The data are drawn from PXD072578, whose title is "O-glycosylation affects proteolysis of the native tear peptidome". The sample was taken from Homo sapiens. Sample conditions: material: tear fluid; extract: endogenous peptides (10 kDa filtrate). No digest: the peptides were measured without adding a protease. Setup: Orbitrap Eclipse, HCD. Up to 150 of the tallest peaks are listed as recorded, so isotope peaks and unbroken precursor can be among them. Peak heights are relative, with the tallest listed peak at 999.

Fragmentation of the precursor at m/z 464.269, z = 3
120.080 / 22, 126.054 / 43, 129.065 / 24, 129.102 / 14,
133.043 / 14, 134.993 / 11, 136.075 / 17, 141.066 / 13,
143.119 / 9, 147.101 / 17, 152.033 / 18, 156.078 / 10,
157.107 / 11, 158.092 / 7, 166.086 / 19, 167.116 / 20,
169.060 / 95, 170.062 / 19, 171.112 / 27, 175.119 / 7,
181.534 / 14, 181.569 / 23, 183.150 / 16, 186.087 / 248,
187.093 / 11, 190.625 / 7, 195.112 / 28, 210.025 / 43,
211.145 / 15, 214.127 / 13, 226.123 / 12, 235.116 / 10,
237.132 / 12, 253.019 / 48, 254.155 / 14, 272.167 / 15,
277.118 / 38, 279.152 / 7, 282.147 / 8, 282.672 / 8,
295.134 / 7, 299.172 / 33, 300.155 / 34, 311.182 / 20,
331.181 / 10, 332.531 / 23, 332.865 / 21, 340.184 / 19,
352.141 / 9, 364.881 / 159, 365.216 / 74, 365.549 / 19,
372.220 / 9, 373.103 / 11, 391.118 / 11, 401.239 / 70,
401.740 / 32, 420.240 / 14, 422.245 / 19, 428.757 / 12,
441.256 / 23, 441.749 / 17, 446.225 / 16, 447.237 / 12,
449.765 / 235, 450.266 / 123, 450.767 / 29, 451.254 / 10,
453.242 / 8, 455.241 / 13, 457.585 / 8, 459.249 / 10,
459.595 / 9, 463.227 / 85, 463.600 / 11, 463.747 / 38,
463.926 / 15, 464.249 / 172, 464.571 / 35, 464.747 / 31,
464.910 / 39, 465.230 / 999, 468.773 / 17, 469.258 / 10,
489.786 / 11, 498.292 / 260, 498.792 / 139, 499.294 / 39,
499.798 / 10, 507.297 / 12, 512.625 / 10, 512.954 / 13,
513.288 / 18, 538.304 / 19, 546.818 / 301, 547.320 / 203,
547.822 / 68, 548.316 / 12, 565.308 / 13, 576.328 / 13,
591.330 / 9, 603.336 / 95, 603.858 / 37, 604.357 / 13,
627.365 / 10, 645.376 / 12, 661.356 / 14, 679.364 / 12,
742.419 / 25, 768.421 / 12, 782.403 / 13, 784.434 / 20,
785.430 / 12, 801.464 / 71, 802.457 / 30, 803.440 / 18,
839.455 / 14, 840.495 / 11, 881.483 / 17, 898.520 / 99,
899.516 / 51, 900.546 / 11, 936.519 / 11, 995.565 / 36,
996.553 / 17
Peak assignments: y1 +R (175.12) | y2 +P (272.17) | y4 +YR (591.33) | y6 +PL (801.46) | y6++ (401.24) | y7 +P (898.52) | y7++ (449.77) | y8 +P (995.57) | y8++ (498.29) | y9++ +P (546.82) | y9+++ (364.88) | b2 +GQ (186.09) | b3 +L (299.17) | y1-H2O (157.11) | y6-NH3 (784.43) | y7-NH3 (881.48) | y7-NH3++ (441.26) | y8-NH3++ (489.79) | y9-NH3++ (538.30) | b2-NH3 (169.06) | b3-NH3 (282.15) | a2 (158.09) | int PP-CO (167.12) | int LP-CO (183.15) | int PP (195.11) | int LP (211.15) | imm(Y) (136.08) | b2-NH3 13C (170.06) | y9+++ 13C (365.22) | y9+++ 13C2 (365.55) | y6++ 13C (401.74) | y7++ 13C (450.27) | y7++ 13C2 (450.77) | y8++ 13C (498.79) | y8++ 13C2 (499.29) | y8++ 13C3 (499.80) | y9++ 13C (547.32) | y9++ 13C2 (547.82) | y7 13C (899.52)
Call: GQLPPPPLYRPR - 99%
Molecular formula: C65H103N19O15
Explained intensity: 49%
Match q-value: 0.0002
Species: Homo sapiens
Neutral mass: 1389.785 Da